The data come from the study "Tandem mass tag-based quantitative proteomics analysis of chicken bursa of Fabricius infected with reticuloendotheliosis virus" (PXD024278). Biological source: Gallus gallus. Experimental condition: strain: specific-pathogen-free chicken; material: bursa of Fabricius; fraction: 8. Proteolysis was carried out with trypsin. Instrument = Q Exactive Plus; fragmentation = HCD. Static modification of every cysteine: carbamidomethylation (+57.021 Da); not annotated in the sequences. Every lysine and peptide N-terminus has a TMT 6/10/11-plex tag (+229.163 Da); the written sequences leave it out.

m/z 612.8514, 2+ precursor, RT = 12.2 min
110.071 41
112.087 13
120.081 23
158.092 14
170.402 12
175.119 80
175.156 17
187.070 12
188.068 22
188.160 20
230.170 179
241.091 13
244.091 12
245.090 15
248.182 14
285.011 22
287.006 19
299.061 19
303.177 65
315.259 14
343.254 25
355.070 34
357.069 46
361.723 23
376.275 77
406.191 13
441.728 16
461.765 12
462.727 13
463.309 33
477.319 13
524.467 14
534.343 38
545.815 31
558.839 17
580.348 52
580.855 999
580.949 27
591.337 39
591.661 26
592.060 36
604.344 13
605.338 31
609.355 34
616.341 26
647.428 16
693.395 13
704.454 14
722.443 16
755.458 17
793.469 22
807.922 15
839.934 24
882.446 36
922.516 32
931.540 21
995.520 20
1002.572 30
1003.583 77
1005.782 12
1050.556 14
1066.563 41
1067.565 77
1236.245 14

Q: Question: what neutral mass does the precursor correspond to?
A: Result 1223.688 Da; calc: (m/z − 1.00728) × 2.

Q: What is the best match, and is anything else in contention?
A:
1. LHELAEQR (highly likely)

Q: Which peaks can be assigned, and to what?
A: 175.119 is y1, 303.177 is y2, 616.341 is y5, 882.446 is y7, 441.728 is y7++, 343.254 is b1, 609.355 is b3, 722.443 is b4, 361.723 is b4++, 793.469 is b5, 922.516 is b6, 461.765 is b6++, 158.092 is y1-NH3, 591.337 is b3-H2O, 315.259 is a1, 604.344 is parent-NH3++, 110.071 is Imm-H, 112.087 is Imm-R-NH3, 230.170 is tag ion

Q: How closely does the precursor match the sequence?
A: The theoretical m/z is 612.8485, which gives an error of +4.7 ppm.

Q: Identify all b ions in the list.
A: b1, b3, b4, b5 and b6.